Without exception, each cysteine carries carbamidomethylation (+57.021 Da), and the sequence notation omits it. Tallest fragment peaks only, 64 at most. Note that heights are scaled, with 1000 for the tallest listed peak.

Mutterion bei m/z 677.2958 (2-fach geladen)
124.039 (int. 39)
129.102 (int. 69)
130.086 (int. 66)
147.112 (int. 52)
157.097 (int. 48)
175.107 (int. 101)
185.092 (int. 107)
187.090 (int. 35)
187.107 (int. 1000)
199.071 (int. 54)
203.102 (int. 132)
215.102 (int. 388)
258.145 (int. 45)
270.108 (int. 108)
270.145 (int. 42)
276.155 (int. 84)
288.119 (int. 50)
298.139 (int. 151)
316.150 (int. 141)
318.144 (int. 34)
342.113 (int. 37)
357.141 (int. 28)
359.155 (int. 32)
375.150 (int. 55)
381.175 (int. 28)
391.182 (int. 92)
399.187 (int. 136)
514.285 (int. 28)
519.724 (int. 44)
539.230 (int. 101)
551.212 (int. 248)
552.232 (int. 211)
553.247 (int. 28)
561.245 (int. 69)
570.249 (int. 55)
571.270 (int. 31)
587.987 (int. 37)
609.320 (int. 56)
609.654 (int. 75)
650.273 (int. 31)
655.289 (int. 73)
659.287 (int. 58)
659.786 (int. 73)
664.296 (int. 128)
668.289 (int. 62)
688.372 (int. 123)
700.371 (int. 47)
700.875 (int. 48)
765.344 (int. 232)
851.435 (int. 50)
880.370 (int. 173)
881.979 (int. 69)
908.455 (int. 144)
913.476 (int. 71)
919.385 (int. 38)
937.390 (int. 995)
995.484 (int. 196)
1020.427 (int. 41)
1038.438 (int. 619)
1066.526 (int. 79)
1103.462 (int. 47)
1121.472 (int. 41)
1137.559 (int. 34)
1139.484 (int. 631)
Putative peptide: DVTTGDTLCDEK (prob. 99%)
PTMs: only the fixed ones | Molecular formula: C53H88N14O25S | Monoisotopic mass: 1352.5766 Da | Backbone bonds with an ion: 10 of 11 | Observed mass: 1352.577 Da | Residues whose order the peaks leave open: D1-V2
Peak identities:
147.112,y1
276.155,y2
391.182,y3
551.212,y4
664.296,y5
765.344,y6
880.370,y7
937.390,y8
1038.438,y9
519.724,y9^2+
1139.484,y10
570.249,y10^2+
215.102,b2
316.150,b3
129.102,y1-H2O
130.086,y1-NH3
258.145,y2-H2O
919.385,y8-H2O
1020.427,y9-H2O
1121.472,y10-H2O
561.245,y10-H2O^2+
298.139,b3-H2O
399.187,b4-H2O
187.107,a2
668.289,precursor-H2O^2+
175.107,int TT-CO
185.092,int TT-H2O
203.102,int TT
375.150,int TTGD

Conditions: The protein sample was treated with trypsin for digestion. How were the spectra acquired? On LTQ Orbitrap, using HCD.